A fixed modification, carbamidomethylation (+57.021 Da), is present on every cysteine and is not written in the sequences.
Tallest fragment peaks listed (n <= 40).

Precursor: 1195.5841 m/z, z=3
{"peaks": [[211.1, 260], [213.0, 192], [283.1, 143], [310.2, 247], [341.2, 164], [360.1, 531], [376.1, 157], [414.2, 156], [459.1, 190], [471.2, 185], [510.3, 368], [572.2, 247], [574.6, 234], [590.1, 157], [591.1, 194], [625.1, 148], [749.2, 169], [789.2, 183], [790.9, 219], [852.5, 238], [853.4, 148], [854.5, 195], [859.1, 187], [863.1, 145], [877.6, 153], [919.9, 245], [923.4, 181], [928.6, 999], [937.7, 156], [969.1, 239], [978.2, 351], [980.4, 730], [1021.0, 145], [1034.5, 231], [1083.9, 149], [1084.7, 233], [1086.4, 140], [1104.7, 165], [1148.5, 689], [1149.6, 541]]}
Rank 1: no reliable match

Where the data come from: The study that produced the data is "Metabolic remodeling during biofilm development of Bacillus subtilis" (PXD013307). The biological source of the sample is Bacillus subtilis subsp. subtilis NCIB 3610 = ATCC 6051 = DSM 10. Sample details: strain: NCIB 3610; material: pellicle biofilm cells; time: 28 h. Enzyme: trypsin. Peptides were fragmented with HCD. MS2 resolution: low (0.5 m/z tolerance).